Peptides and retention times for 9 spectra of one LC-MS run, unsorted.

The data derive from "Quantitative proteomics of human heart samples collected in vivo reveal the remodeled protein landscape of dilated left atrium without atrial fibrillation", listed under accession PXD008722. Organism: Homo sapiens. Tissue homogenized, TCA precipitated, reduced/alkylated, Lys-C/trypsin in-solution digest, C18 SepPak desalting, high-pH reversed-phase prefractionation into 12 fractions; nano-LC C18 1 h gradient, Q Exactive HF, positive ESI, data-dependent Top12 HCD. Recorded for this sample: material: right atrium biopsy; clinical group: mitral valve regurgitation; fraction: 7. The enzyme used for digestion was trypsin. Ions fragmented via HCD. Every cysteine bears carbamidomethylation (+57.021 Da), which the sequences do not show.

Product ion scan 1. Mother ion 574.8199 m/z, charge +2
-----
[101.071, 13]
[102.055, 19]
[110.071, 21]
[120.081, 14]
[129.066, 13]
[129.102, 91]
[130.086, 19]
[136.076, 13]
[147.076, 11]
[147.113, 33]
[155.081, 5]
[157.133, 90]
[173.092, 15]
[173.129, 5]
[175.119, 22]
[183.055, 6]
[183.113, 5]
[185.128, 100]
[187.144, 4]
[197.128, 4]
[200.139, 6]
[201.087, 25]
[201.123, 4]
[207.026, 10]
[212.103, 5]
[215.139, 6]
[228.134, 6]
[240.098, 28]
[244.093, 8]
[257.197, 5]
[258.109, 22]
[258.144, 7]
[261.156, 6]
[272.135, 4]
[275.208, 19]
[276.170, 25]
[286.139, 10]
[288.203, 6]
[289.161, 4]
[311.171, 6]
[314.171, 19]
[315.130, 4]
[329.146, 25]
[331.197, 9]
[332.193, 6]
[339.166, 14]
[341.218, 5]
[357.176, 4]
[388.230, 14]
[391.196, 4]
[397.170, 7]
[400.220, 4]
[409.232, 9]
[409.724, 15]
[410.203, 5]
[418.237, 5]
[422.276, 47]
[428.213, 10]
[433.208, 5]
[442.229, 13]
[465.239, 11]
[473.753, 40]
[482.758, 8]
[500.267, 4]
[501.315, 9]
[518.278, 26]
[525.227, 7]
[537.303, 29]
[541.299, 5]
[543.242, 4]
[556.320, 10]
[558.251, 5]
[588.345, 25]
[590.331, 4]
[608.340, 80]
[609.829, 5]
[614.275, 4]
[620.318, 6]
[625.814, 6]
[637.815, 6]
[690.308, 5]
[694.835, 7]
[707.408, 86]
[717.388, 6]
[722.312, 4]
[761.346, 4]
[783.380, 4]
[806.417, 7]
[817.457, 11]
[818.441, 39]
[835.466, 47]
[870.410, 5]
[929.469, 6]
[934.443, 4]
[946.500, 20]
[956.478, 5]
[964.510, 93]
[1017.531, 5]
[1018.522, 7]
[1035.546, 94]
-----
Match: IAEQVADFKK, near certain
What each peak is: y1 147.113, y2 275.208, y3 422.276, y4 537.303, y5 608.340, y6 707.408, y7 835.466, y7^2 418.237, y8 964.510, y8^2 482.758, y9 1035.546, y9^2 518.278, b2 185.128, b3 314.171, b4 442.229, b5 541.299, y1-H2O 129.102, y1-NH3 130.086, y2-H2O 257.197, y5-H2O 590.331, y7-H2O 817.457, y7-NH3 818.441, y7-H2O^2 409.232, y7-NH3^2 409.724, y8-H2O 946.500, y8-H2O^2 473.753, y9-H2O 1017.531, y9-NH3 1018.522, a2 157.133, int. AE-CO 173.092, int. QV-CO 200.139, int. AE 201.087, int. QV 228.134, int. EQ-H2O 240.098, int. EQ 258.109, int. FK 276.170, int. VAD 286.139, int. AEQ 329.146, int. EQV-H2O 339.166, int. EQV 357.176, int. DFK 391.196, int. AEQV 428.213, int. VADF 433.208, imm(Q) 101.071, imm(E) 102.055, imm(F) 120.081
RT: 20.1 min

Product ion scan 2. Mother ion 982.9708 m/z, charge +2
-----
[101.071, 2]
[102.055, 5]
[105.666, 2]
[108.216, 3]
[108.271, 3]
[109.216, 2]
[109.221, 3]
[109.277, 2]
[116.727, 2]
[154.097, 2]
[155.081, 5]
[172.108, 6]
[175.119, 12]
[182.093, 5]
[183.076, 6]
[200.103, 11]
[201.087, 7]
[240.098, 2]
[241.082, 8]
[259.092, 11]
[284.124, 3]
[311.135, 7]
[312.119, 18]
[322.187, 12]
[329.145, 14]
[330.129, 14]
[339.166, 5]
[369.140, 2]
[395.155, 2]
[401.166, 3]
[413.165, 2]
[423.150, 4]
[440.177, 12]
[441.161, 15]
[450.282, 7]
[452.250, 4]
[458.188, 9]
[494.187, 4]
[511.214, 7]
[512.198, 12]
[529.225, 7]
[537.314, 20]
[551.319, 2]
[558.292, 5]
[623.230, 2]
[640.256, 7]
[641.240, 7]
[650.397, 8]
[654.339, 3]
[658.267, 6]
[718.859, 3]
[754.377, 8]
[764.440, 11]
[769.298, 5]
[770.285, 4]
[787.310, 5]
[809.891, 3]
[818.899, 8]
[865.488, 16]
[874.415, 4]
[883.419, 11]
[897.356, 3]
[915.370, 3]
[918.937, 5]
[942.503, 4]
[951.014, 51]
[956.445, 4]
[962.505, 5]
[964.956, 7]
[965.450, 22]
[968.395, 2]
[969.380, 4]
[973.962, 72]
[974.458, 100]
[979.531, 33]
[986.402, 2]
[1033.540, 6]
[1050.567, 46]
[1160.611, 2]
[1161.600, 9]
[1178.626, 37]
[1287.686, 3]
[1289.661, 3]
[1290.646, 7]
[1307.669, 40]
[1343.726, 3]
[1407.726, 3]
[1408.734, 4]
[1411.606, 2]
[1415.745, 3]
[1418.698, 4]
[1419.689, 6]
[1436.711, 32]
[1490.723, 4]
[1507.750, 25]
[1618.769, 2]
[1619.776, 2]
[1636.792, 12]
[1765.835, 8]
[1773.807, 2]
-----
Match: QAEEAEEQANTNLSKFR, near certain
What each peak is: y1 175.119, y2 322.187, y3 450.282, y4 537.314, y5 650.397, y6 764.440, y7 865.488, y8 979.531, y9 1050.567, y10 1178.626, y11 1307.669, y11^2 654.339, y12 1436.711, y12^2 718.859, y13 1507.750, y13^2 754.377, y14 1636.792, y14^2 818.899, y15 1765.835, y15^2 883.419, y16^2 918.937, b2 200.103, b3 329.145, b4 458.188, b5 529.225, b6 658.267, b7 787.310, b8 915.370, b9 986.402, y8-NH3 962.505, y9-NH3 1033.540, y10-H2O 1160.611, y10-NH3 1161.600, y11-H2O 1289.661, y11-NH3 1290.646, y12-H2O 1418.698, y12-NH3 1419.689, y13-NH3 1490.723, y14-H2O 1618.769, y14-NH3 1619.776, y14-H2O^2 809.891, y15-H2O^2 874.415, b2-H2O 182.093, b2-NH3 183.076, b3-H2O 311.135, b3-NH3 312.119, b4-H2O 440.177, b4-NH3 441.161, b5-H2O 511.214, b5-NH3 512.198, b6-H2O 640.256, b6-NH3 641.240, b7-H2O 769.298, b7-NH3 770.285, b8-H2O 897.356, b9-H2O 968.395, b9-NH3 969.380, b13-NH3 1411.606, a1 101.071, a2 172.108, p-H2O^2 973.962, p-NH3^2 974.458, int. AE 201.087, int. EE-H2O 241.082, int. EE 259.092, int. AEE 330.129, int. AEEA 401.166, imm(E) 102.055
RT: 26.5 min

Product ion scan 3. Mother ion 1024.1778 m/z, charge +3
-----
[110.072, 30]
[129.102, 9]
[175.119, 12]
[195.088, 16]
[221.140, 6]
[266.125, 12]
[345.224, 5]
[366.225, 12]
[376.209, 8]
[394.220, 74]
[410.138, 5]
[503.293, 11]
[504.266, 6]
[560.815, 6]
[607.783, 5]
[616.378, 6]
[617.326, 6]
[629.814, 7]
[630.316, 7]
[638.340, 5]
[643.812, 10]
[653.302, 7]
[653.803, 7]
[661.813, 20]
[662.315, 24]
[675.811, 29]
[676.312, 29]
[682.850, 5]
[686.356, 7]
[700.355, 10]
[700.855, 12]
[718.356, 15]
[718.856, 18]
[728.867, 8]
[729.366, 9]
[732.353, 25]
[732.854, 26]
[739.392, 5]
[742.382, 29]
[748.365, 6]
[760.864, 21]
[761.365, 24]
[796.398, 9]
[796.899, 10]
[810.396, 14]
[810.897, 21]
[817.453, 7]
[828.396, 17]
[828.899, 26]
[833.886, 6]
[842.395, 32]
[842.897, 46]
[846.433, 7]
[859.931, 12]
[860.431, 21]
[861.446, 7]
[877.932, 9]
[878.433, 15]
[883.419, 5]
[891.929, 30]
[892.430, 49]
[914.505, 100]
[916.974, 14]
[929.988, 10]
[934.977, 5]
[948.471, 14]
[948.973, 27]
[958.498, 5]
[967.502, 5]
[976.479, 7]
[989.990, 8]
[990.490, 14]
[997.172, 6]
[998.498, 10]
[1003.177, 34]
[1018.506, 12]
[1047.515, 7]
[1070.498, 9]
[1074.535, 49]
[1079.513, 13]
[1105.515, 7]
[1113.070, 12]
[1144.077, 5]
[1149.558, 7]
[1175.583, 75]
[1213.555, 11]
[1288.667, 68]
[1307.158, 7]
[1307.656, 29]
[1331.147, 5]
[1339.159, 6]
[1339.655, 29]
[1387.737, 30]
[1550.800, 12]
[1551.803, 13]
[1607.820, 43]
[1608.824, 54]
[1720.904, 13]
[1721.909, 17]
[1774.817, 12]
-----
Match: KAGHPFM[+15.9949]WNQHLGYVLTCPSNLGTGLR, near certain
What each peak is: y1 175.119, y3 345.224, y5 503.293, y6 616.378, y8 817.453, y9 914.505, y10 1074.535, y11 1175.583, y12 1288.667, y13 1387.737, y14 1550.800, y15 1607.820, y16 1720.904, y23^2 1339.159, b4 394.220, b6 638.340, b10 1213.555, b11^2 675.811, b12^2 732.353, b13^2 760.864, b14^2 842.395, b15^2 891.929, b16^2 948.471, y23-CH4SO^2 1307.158, b4-H2O 376.209, b10-CH4SO 1149.558, b14-NH3^2 833.886, b15-NH3^2 883.419, b17-H2O^2 989.990, b17-NH3^2 990.490, b18-NH3^2 1070.498, a4 366.225, p-NH3^3 1018.506, int. GH 195.088, int. QH 266.125, imm(H) 110.072, b11^2 13C 676.312, b12^2 13C 732.854, b13^2 13C 761.365, b14^2 13C 842.897, b15^2 13C 892.430, b16^2 13C 948.973, y14 13C 1551.803, y15 13C 1608.824, y16 13C 1721.909
RT: 48.6 min

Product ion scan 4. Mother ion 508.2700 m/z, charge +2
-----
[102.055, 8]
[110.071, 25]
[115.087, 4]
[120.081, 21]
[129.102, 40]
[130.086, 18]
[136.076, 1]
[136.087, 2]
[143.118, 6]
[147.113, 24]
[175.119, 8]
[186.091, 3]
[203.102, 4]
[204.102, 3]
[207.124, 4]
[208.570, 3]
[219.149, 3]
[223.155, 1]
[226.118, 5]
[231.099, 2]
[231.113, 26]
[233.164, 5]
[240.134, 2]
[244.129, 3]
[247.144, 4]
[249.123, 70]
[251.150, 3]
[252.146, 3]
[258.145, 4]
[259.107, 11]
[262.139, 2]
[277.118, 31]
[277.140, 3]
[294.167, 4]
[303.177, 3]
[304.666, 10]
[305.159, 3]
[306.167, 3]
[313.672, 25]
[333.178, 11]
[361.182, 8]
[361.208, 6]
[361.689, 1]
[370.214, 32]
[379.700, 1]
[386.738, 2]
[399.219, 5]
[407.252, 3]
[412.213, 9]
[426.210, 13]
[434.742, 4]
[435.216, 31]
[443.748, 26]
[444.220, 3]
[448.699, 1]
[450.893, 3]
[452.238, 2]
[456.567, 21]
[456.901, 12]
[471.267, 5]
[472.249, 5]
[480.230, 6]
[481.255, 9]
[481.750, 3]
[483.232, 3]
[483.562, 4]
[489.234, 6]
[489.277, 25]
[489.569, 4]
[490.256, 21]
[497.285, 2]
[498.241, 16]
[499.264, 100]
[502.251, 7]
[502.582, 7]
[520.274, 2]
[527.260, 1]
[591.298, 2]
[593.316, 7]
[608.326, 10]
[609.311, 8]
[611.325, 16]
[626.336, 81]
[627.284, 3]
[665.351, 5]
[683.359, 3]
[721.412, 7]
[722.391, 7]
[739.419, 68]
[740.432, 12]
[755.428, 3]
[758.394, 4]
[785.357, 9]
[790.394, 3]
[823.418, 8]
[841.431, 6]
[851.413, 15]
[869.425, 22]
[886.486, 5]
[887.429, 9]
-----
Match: EFLHRGEK, near certain
What each peak is: y1 147.113, y3 333.178, y4 489.277, y5 626.336, y5^2 313.672, y6 739.419, y6^2 370.214, y7 886.486, y7^2 443.748, b2 277.118, b4 527.260, b5 683.359, b7 869.425, b7^2 435.216, y1-H2O 129.102, y1-NH3 130.086, y2-H2O 258.145, y4-H2O 471.267, y4-NH3 472.249, y5-H2O 608.326, y5-NH3 609.311, y5-H2O^2 304.666, y5-NH3^2 305.159, y6-H2O 721.412, y6-NH3 722.391, y6-H2O^2 361.208, y7-H2O^2 434.742, b2-H2O 259.107, b5-H2O 665.351, b6-H2O^2 361.689, b7-H2O 851.413, b7-H2O^2 426.210, a1 102.055, a2 249.123, a7 841.431, p-H2O^2 499.264, int. LH-CO 223.155, int. LH 251.150, int. HR 294.167, int. LHR 407.252, int. HRGE 480.230, imm(H) 110.071, imm(F) 120.081
RT: 7.1 min

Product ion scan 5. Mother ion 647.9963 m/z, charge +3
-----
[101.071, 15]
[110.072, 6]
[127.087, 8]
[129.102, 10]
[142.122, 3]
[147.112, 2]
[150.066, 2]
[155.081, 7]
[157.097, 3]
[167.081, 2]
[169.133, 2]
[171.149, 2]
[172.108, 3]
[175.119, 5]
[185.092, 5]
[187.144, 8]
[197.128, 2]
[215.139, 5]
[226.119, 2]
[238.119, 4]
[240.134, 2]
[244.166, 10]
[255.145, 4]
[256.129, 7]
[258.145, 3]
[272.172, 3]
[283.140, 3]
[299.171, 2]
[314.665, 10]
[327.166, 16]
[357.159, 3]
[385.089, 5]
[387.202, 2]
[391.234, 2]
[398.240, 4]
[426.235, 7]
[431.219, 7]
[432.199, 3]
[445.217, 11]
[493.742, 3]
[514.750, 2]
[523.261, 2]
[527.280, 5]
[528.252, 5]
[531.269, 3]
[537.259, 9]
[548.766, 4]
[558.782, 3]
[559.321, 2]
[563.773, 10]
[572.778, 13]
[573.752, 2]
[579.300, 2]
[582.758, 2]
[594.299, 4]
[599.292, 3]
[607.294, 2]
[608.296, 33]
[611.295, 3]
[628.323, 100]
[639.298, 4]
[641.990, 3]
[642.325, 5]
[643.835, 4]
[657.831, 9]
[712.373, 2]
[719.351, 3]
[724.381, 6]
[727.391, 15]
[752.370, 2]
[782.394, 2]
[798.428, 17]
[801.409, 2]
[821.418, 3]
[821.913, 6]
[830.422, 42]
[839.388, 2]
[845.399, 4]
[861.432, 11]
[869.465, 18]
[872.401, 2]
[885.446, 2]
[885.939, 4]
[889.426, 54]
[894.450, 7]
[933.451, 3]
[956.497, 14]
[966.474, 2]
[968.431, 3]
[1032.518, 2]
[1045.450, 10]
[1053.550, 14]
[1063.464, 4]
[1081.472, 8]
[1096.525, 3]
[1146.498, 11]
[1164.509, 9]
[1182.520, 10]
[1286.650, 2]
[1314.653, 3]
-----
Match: GPQPDRTHPSAAVPVCPR, near certain
What each peak is: y1 175.119, y2 272.172, y3 432.199, y4 531.269, y5 628.323, y5^2 314.665, y6 727.391, y7 798.428, y8 869.465, y9 956.497, y10 1053.550, y10^2 527.280, y13^2 724.381, y15^2 830.422, y16^2 894.450, b2 155.081, b3 283.140, b7 752.370, b8 889.426, b8^2 445.217, b9^2 493.742, b10^2 537.259, b11^2 572.778, b12^2 608.296, b13 1314.653, b13^2 657.831, y5-NH3 611.295, y15-H2O^2 821.418, y15-NH3^2 821.913, y16-H2O^2 885.446, y16-NH3^2 885.939, b8-NH3 872.401, b10-H2O^2 528.252, b11-H2O^2 563.773, b12-H2O^2 599.292, a2 127.087, a3 255.145, a8 861.432, a13 1286.650, p-H2O^3 641.990, p-NH3^3 642.325, int. PS-CO 157.097, int. PS-H2O 167.081, int. VP-CO 169.133, int. PS 185.092, int. VP 197.128, int. PQ 226.119, int. PSA-H2O 238.119, int. PSA 256.129, int. PSAA 327.166, int. PVC 357.159, int. PSAAV 426.235, int. PQPDR 594.299, int. PDRTH 607.294, imm(Q) 101.071, imm(H) 110.072
RT: 19.1 min

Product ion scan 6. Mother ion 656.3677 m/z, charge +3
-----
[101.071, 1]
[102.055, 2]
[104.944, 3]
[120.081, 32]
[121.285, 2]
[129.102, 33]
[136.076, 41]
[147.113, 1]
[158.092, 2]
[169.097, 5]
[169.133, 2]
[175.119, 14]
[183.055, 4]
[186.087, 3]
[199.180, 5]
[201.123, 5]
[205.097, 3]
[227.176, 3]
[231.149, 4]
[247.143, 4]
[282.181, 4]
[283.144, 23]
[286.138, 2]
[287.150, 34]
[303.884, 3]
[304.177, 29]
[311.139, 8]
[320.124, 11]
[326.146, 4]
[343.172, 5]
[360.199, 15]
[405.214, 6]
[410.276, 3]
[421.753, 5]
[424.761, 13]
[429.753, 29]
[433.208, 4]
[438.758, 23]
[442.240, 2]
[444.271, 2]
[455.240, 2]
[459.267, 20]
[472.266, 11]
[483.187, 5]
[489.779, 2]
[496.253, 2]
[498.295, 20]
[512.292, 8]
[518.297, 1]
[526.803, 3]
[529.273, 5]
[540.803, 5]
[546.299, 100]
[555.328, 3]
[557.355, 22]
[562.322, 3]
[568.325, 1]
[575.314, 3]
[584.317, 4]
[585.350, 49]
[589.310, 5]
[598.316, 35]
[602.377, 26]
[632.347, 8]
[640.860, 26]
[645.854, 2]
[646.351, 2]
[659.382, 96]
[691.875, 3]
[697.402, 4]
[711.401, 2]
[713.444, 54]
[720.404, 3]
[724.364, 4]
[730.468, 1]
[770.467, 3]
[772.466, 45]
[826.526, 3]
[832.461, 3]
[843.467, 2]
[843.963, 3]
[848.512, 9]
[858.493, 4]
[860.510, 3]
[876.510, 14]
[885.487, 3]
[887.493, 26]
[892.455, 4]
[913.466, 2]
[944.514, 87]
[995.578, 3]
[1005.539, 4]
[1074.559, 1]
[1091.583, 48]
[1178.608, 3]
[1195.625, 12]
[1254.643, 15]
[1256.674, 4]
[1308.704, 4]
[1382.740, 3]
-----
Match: FRPAIKYFGDIISVGQR, near certain
What each peak is: y1 175.119, y3 360.199, y4 459.267, y5 546.299, y6 659.382, y7 772.466, y8 887.493, y9 944.514, y10 1091.583, y11 1254.643, y12 1382.740, y12^2 691.875, y15^2 832.461, b2 304.177, b4 472.266, b5 585.350, b6 713.444, b7 876.510, b7^2 438.758, b8^2 512.292, b9^2 540.803, b10 1195.625, b10^2 598.316, b11 1308.704, b12^2 711.401, y1-NH3 158.092, y3-NH3 343.172, y4-NH3 442.240, y5-NH3 529.273, y10-NH3 1074.559, b2-NH3 287.150, b4-NH3 455.240, b5-NH3 568.325, b7-H2O 858.493, b7-H2O^2 429.753, b10-NH3 1178.608, b10-H2O^2 589.310, b11-H2O^2 645.854, b11-NH3^2 646.351, a4 444.271, a5 557.355, a7 848.512, int. PA 169.097, int. GQ 186.087, int. II-CO 199.180, int. IS 201.123, int. FG 205.097, int. II 227.176, int. PAI 282.181, int. YF-CO 283.144, int. GDI 286.138, int. YF 311.139, int. FGD 320.124, int. PAIK 410.276, int. FGDI 433.208, int. YFGD 483.187, int. KYFG 496.253, int. PAIKYF 720.404, imm(Q) 101.071, imm(F) 120.081, imm(Y) 136.076
RT: 50.2 min

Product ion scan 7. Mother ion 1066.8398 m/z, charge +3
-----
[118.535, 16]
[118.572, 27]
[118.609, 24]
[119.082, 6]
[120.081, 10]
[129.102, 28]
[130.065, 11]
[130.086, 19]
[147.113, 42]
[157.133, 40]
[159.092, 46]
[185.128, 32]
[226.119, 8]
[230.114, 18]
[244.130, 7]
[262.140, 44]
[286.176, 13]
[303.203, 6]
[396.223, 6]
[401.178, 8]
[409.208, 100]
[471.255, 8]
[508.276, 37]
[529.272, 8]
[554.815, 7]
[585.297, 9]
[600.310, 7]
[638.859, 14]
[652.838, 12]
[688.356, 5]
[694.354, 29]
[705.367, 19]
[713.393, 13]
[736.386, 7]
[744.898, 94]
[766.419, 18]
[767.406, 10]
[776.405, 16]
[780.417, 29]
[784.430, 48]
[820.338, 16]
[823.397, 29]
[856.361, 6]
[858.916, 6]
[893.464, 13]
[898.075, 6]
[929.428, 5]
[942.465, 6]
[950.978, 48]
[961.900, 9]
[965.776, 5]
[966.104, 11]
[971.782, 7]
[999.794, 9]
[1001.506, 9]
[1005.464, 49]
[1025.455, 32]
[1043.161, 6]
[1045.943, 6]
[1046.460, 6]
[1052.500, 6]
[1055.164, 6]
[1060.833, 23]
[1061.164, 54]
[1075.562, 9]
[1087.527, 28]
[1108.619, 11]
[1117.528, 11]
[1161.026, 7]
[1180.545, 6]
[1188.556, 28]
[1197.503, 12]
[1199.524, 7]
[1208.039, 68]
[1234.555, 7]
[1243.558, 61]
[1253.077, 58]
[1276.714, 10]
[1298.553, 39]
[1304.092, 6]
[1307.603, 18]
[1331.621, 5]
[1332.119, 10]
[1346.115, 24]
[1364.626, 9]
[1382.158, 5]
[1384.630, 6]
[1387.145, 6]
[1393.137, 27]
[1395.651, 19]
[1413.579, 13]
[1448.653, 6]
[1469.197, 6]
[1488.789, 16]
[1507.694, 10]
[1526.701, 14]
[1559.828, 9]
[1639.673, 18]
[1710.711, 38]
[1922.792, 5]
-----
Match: AITQGNKAPARPAPDAPEDTGDSDEWVFDK, near certain
What each peak is: y1 147.113, y2 262.140, y3 409.208, y4 508.276, y5 694.354, y6 823.397, y8 1025.455, y10 1197.503, y11 1298.553, y12 1413.579, y14 1639.673, y14^2 820.338, y15 1710.711, y17 1922.792, y17^2 961.900, y19^2 1045.943, y22^2 1208.039, y23^2 1243.558, y24^2 1307.603, y25^2 1364.626, y26^2 1393.137, y27^3 971.782, y28^2 1507.694, y28^3 1005.464, y29^3 1043.161, b2 185.128, b3 286.176, b5 471.255, b6 585.297, b7 713.393, b8 784.430, b11 1108.619, b11^2 554.815, b13 1276.714, b13^2 638.859, b15 1488.789, b15^2 744.898, b16 1559.828, b16^2 780.417, b18^2 893.464, b19^2 950.978, b20^2 1001.506, b22^2 1087.527, b24^2 1188.556, b25^2 1253.077, b26^2 1346.115, b27^2 1395.651, b28^2 1469.197, b29^2 1526.701, y1-H2O 129.102, y1-NH3 130.086, y2-H2O 244.130, y22-NH3^2 1199.524, y23-H2O^2 1234.555, y26-NH3^2 1384.630, y27-NH3^2 1448.653, b4-H2O 396.223, b8-H2O 766.419, b8-NH3 767.406, b15-NH3^2 736.386, b19-NH3^2 942.465, b27-NH3^2 1387.145, a2 157.133, p-H2O^3 1060.833, p-NH3^3 1061.164, int. TQ 230.114, int. TQGN 401.178, imm(F) 120.081, imm(W) 159.092
RT: 34.9 min

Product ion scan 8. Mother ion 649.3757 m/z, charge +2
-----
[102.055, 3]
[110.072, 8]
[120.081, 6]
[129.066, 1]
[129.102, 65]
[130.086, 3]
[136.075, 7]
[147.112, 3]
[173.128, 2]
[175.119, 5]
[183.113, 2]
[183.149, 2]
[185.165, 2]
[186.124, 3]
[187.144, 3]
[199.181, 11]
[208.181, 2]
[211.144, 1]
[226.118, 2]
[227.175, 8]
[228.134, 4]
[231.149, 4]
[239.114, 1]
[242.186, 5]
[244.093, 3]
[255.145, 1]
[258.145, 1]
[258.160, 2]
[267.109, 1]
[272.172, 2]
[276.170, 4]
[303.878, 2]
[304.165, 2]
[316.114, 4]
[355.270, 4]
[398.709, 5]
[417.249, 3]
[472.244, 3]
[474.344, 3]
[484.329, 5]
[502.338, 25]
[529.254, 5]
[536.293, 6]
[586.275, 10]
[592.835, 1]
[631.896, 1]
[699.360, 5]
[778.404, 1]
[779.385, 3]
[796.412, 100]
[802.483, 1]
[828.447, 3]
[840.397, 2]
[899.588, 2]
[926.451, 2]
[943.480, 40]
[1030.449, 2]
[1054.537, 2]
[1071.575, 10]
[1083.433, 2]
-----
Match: LLKFPLGPCPR, near certain
What each peak is: y1 175.119, y2 272.172, y4 529.254, y5 586.275, y6 699.360, y7 796.412, y7^2 398.709, y8 943.480, y8^2 472.244, y9 1071.575, y9^2 536.293, y10^2 592.835, b2 227.175, b3 355.270, b4 502.338, y2-NH3 255.145, y7-NH3 779.385, y8-NH3 926.451, b4-H2O 484.329, a2 199.181, a4 474.344, int. PL-CO 183.149, int. PL 211.144, int. LK 242.186, int. KF 276.170, imm(F) 120.081
RT: 39.3 min

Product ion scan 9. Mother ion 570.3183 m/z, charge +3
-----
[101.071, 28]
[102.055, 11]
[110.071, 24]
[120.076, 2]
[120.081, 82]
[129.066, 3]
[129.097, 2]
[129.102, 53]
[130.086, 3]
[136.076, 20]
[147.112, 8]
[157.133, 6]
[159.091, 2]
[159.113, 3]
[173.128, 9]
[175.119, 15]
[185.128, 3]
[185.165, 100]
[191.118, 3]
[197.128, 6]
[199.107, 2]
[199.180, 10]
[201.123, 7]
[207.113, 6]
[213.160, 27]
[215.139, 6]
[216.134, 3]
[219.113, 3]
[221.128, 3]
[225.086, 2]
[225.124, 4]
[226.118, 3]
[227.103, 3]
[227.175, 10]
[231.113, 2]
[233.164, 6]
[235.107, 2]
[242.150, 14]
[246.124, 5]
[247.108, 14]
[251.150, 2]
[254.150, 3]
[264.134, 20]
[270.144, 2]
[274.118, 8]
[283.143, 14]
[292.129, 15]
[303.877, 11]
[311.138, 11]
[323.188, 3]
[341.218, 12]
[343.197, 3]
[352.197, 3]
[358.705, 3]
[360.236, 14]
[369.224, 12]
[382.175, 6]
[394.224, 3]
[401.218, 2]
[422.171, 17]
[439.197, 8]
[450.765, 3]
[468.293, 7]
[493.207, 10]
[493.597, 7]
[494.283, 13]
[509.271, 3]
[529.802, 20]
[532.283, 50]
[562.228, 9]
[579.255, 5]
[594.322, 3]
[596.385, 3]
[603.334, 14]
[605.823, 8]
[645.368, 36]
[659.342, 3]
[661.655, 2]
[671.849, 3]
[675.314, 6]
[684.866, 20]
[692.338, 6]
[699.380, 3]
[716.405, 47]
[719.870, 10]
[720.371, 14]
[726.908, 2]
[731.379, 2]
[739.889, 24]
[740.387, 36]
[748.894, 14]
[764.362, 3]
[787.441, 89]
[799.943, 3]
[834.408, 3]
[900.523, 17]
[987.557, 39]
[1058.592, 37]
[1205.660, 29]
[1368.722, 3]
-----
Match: VIQYFASIAAIGDRGK, near certain
What each peak is: y1 147.112, y3 360.236, y5 532.283, y6 645.368, y6^2 323.188, y7 716.405, y7^2 358.705, y8 787.441, y8^2 394.224, y9 900.523, y9^2 450.765, y10 987.557, y10^2 494.283, y11 1058.592, y11^2 529.802, y12 1205.660, y12^2 603.334, y13 1368.722, y13^2 684.866, y14^2 748.894, b2 213.160, b3 341.218, y1-H2O 129.102, y1-NH3 130.086, y7-NH3 699.380, y14-H2O^2 739.889, y14-NH3^2 740.387, a2 185.165, int. IA-CO 157.133, int. SI-CO 173.128, int. IA 185.128, int. FA-CO 191.118, int. SI 201.123, int. FA 219.113, int. IQ 242.150, int. QY-CO 264.134, int. YF-CO 283.143, int. QY 292.129, int. YF 311.138, int. ASIA 343.197, int. YFA 382.175, int. QYF 439.197, imm(Q) 101.071, imm(F) 120.081, imm(Y) 136.076
RT: 48.2 min